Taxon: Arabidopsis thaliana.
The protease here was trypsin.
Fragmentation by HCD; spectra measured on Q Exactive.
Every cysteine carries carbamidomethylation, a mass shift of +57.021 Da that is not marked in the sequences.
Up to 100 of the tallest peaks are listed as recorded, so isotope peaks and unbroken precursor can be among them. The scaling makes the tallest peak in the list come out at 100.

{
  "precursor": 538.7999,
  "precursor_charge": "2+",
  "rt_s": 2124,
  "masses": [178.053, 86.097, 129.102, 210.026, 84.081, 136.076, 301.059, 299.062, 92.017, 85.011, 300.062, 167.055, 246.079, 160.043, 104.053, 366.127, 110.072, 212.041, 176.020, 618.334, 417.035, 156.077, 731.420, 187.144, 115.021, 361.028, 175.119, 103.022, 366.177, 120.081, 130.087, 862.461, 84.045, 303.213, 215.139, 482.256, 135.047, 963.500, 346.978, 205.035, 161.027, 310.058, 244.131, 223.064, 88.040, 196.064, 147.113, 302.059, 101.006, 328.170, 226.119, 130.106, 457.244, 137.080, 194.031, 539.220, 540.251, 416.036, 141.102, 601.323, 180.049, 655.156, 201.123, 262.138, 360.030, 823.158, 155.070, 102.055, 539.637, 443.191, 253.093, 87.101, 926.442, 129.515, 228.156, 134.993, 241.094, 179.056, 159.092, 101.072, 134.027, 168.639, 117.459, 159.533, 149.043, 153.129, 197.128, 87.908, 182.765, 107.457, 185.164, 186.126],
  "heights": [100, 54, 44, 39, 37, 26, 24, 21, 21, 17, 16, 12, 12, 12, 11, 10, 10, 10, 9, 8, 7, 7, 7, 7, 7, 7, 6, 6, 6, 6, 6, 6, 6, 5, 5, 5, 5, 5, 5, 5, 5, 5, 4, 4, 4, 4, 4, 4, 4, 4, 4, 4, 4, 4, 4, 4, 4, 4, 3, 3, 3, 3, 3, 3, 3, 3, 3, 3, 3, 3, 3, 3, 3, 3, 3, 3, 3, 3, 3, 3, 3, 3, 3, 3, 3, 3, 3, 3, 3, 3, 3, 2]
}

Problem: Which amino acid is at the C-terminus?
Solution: Arginine (R).

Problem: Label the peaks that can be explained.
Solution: 175.119 y1 +R, 303.213 y2 +K, 618.334 y4 +WE, 731.420 y5 +I, 862.461 y6 +M, 963.500 y7 +T, 482.256 y7^2+, 215.139 b2 +IT, 197.128 b2-H2O, 328.170 b3-H2O, 187.144 a2, 84.045 imm(E-H2O), 84.081 imm(K-NH3), 86.097 imm(L/I), 102.055 imm(E), 104.053 imm(M), 159.092 imm(W), 87.101 imm(L/I) iso1

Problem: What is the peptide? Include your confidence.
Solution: ITMIWEKR [99%]

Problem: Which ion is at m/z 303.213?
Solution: m/z 303.213 is assigned as y2, that is, the last 2 residues (KR), charge 1+.

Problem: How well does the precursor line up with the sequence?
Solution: m/z calculated: 538.7997. Resulting error: +0.4 ppm.